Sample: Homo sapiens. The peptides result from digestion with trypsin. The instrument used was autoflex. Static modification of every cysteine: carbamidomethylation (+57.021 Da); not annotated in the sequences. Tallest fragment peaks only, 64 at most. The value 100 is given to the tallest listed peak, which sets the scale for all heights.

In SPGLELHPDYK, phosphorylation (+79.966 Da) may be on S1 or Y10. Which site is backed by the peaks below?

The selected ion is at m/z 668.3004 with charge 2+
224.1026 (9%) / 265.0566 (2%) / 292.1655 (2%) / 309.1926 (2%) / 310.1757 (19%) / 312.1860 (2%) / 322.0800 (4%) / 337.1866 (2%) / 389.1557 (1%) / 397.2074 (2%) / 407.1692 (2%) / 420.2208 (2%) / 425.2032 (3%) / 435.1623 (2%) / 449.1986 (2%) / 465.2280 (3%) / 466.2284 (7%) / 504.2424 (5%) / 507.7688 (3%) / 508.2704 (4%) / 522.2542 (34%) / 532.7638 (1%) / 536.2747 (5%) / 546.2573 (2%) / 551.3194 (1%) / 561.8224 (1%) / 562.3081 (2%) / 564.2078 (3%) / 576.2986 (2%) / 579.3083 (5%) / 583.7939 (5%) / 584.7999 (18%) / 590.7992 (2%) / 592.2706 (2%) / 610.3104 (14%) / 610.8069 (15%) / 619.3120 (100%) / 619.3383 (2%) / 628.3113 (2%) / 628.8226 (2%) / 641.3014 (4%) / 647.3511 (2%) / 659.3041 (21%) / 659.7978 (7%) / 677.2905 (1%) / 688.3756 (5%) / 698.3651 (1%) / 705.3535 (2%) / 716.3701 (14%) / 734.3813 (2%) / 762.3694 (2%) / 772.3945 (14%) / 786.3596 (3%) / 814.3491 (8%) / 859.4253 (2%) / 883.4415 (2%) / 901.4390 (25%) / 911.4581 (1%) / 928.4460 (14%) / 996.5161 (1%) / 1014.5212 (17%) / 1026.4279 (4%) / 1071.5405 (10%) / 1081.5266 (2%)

The modification lies on S1, hence S[+79.9663]PGLELHPDYK. Checked against y2 at 310.1757, y4 at 522.2542 and y7 at 901.4390: S1 fits, no fit for Y10.

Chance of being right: 0.99
Peak assignments: 310.18 is y2 | 425.20 is y3 | 522.25 is y4 | 659.30 is y5 | 772.39 is y6 | 901.44 is y7 | 1014.52 is y8 | 507.77 is y8^2 | 1071.54 is y9 | 536.27 is y9^2 | 584.80 is y10^2 | 265.06 is b2 | 322.08 is b3 | 435.16 is b4 | 564.21 is b5 | 677.29 is b6 | 814.35 is b7 | 1026.43 is b9 | 292.17 is y2-H2O | 504.24 is y4-H2O | 641.30 is y5-H2O | 883.44 is y7-H2O | 996.52 is y8-H2O | 576.30 is y10-NH3^2 | 224.10 is b3-H3PO4 | 337.19 is b4-H3PO4 | 466.23 is b5-H3PO4 | 579.31 is b6-H3PO4 | 716.37 is b7-H3PO4 | 928.45 is b9-H3PO4 | 546.26 is b10-H3PO4^2 | 407.17 is a4 | 619.31 is precursor-H3PO4^2 | 659.80 is precursor-NH3^2 | 397.21 is int. PGLE | 647.35 is int. PGLELH | 508.27 is y8^2 13C